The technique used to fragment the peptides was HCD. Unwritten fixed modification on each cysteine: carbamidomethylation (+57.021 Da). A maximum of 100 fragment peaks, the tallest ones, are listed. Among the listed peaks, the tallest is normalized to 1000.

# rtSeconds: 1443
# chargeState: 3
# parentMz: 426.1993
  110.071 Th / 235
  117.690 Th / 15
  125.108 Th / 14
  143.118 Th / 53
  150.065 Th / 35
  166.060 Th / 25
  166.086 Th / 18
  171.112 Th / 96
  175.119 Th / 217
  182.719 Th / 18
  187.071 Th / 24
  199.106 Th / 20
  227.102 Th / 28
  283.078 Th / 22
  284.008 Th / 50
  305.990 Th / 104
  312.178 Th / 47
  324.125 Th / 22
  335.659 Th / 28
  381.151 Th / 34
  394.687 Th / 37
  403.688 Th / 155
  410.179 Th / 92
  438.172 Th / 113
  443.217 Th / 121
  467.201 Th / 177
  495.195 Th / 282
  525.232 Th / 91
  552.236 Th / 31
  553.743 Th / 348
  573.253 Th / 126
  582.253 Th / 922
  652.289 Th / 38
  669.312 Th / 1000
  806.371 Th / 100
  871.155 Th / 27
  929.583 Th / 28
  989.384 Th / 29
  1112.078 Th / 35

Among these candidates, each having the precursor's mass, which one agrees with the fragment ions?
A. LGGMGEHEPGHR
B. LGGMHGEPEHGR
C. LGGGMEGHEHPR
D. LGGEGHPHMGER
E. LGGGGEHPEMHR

(E)
Count of matched b and y ions: 6 for A, 5 for B, 5 for C, 5 for D and 10 for E.

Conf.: 99%
Fragment assignments: 669.31 -> y5 | 582.25 -> y11++ | 553.74 -> y10++ | 110.07 -> imm(H) | 175.12 -> y1 | 403.69 -> y6++ | 573.25 -> y11-H2O++ | 443.22 -> y3 | 806.37 -> y6 | 171.11 -> b2 | 525.23 -> y9++ | 143.12 -> a2 | 312.18 -> y2 | 652.29 -> y5-NH3 | 394.69 -> y6-H2O++ | 381.15 -> internal GGEH | 227.10 -> internal PE | 187.07 -> internal GE | 199.11 -> internal PE-CO